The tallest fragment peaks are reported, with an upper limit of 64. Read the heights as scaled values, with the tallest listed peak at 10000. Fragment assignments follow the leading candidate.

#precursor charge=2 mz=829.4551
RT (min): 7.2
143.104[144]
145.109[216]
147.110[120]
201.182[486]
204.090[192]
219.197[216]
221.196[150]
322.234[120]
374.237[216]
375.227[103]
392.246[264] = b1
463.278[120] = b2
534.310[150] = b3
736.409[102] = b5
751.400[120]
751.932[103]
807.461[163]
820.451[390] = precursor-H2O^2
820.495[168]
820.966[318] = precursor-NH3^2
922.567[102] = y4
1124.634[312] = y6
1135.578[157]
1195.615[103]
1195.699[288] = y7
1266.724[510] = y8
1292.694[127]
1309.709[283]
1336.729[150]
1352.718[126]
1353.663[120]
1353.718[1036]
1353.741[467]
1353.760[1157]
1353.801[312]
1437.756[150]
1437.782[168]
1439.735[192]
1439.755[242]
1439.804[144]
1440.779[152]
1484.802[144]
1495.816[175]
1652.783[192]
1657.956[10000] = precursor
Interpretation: [iTRAQ8plex]-SAATTK[iTRAQ8plex]WER
Probability correct: 0.90
Elemental formula: C59[13C]14H120N20[15N]2O21
Matched intensity: 61%
Bond coverage: 4 of 8
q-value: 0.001
Measured neutral mass: 1656.896 Da

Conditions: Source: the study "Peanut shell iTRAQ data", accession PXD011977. Biological source: Arachis hypogaea. Recorded for this sample: run type: fraction series; material: shell; extract: high-pH reversed-phase peptide fraction; itraq channels: mixed treatment conditions. Proteins were proteolysed with trypsin. MS/MS acquired on TripleTOF 5600.